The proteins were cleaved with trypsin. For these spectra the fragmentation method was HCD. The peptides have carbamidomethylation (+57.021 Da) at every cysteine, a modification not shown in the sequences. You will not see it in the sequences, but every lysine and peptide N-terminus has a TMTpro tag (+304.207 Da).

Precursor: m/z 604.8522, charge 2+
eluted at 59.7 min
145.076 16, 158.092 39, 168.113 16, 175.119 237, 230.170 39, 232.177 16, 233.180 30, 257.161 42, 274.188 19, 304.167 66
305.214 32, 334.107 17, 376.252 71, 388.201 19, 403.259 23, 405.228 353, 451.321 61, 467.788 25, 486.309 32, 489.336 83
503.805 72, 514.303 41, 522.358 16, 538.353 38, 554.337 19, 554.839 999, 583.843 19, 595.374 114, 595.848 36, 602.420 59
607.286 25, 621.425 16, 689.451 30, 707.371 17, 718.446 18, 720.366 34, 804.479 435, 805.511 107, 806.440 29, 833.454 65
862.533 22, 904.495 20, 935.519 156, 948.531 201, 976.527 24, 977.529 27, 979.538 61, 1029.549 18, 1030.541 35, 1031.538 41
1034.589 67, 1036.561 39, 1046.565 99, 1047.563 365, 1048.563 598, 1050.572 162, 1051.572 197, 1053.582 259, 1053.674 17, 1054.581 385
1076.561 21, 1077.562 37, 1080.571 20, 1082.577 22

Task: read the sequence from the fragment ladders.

The precursor appears at m/z 604.8522 with charge 2+; its neutral mass is 1207.690 Da.

The y ladder begins at 19.018 (water plus a proton) and is read from the C-terminus:
y1 175.119: +156.101 = R
y2 274.188: +99.069 = V
y3 405.228: +131.040 = M
y5 607.286: +202.058 = a gap, perhaps A + M, or D + S
y6 720.366: +113.080 = L/I
y7 833.454: +113.088 = L/I
MH+ minus the last y ion: 375.24 = A with the terminal +304.21

b ladder, read from the N-terminal end, beginning with a proton (1.007):
b1 376.252: +375.245 = A with the terminal +304.21
b2 489.336: +113.084 = L/I
b3 602.420: +113.084 = L/I
b4 689.451: +87.031 = S
b5 804.479: +115.028 = D
b6 935.519: +131.040 = M
b7 1034.589: +99.070 = V
Subtract the last b ion from the whole peptide (MH+, less water): 156.10 = R

Record: peptide ALLSDMVR, matched; mass 1207.692 Da, calculated. These steps cannot tell L from I.

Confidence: 99%
Fragment matches: b5 (804.479), y3 (405.228), y1 (175.119), b6 (935.519), b2 (489.336), b1 (376.252), b7 (1034.589), y7 (833.454), b3 (602.420), y2-NH3 (257.161), y1-NH3 (158.092), prec-H2O++ (595.848), y6 (720.366), intact tag (305.214), b4 (689.451), y5 (607.286), y3-NH3 (388.201), y2 (274.188), int SDM (334.107)